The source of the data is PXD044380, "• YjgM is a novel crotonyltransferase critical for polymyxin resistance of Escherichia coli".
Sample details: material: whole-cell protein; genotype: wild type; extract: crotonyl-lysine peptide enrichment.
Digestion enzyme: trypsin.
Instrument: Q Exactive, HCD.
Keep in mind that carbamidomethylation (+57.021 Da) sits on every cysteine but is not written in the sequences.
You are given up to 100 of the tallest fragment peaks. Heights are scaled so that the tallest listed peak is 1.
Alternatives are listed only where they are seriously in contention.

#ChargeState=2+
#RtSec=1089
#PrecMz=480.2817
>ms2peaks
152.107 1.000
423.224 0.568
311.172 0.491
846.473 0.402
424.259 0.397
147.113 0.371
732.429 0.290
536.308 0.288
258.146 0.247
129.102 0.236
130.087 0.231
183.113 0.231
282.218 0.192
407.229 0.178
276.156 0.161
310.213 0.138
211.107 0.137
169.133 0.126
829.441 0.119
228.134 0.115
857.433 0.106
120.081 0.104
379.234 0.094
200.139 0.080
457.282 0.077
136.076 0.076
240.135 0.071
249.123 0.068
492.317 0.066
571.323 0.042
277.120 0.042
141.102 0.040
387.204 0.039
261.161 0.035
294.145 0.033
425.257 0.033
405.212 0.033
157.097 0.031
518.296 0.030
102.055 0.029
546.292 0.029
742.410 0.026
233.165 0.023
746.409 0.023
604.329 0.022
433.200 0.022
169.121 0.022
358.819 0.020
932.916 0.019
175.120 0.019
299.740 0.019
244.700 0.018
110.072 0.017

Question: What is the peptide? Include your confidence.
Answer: LNK[Crotonyl]IFEK (confidence 99%)

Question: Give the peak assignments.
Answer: {"y1": 147.113, "y2": 276.156, "y3": 423.224, "y4": 536.308, "y5": 732.429, "y6": 846.473, "b2": 228.134, "b3": 424.259, "b6²⁺": 407.229, "y1-H2O": 129.102, "y1-NH3": 130.087, "y2-H2O": 258.146, "y3-H2O": 405.212, "y4-H2O": 518.296, "y6-NH3": 829.441, "b2-NH3": 211.107, "a2": 200.139, "internal-IF-CO": 233.165, "internal-FE-CO": 249.123, "internal-IF": 261.161, "internal-FE": 277.120, "internal-K[Crotonyl]I-CO": 282.218, "internal-K[Crotonyl]I": 310.213, "internal-NK[Crotonyl]": 311.172, "internal-K[Crotonyl]IF": 457.282, "internal-NK[Crotonyl]IF": 571.323, "imm. E": 102.055, "imm. F": 120.081}

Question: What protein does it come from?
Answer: Chemotaxis protein CheY (cheY, P0AE68), residues 120 to 126.

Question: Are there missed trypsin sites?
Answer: The peptide contains none.

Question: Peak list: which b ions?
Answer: b2, b3 and b6.